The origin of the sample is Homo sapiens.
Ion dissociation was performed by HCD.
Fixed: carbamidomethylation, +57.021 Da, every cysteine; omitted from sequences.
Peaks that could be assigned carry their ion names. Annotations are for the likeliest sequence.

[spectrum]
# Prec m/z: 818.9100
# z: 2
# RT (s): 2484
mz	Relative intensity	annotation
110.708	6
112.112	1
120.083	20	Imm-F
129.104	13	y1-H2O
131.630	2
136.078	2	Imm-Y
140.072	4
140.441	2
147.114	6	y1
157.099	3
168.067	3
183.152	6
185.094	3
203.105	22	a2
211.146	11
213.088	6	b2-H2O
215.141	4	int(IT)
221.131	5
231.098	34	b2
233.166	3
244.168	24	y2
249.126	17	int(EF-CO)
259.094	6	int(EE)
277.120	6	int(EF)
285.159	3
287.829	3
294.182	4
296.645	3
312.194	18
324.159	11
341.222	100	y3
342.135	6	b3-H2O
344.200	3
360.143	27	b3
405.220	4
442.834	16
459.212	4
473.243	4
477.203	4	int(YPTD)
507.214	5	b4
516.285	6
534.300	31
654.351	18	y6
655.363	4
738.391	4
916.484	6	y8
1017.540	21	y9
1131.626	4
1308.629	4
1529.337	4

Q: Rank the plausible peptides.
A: TEEFITVYPTDPPK
Probability: 0.90
Could also be: none

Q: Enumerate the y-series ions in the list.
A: y1, y2, y3, y6, y8 and y9.

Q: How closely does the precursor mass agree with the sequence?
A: The theoretical m/z is 818.9089, which gives an error of +1.4 ppm.

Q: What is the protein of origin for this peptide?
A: Ubiquitin thioesterase otulin (OTULIN, Q96BN8), residues 312 to 325.

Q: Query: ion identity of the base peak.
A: At m/z 341.222: y3, corresponding to the last 3 residues (PPK), charge 1+.